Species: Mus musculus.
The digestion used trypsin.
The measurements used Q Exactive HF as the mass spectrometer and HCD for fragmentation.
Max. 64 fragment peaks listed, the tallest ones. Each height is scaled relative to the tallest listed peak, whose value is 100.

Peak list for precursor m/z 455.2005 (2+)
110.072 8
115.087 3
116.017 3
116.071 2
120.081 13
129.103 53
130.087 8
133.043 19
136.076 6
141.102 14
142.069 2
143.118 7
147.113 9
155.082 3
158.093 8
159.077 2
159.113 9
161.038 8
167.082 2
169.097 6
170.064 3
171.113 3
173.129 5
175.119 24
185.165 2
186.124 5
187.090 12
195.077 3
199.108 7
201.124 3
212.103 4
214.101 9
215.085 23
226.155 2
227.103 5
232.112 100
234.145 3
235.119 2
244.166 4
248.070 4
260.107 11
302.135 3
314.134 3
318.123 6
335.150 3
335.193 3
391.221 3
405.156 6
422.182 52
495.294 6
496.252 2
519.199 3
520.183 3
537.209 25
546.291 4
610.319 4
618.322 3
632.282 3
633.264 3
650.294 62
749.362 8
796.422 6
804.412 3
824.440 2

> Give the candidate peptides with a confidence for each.
C[+57.0215]VLDSC[+57.0215]R
Assignment confidence: 0.99
Also possible: none

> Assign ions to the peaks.
175.119 → y1
335.150 → y2
422.182 → y3
537.209 → y4
650.294 → y5
749.362 → y6
260.107 → b2
158.093 → y1-NH3
318.123 → y2-NH3
405.156 → y3-NH3
519.199 → y4-H2O
520.183 → y4-NH3
632.282 → y5-H2O
633.264 → y5-NH3
133.043 → a1
232.112 → a2
248.070 → int SC[+57.0215]

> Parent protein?
Cysteine desulfurase (Nfs1, Q9Z1J3), residues 160 to 166.

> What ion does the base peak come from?
The m/z 232.112 peak is a2, meaning the first 2 residues (CV), charge 1+, minus CO.

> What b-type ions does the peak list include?
b2.

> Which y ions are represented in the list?
y1, y2, y3, y4, y5 and y6.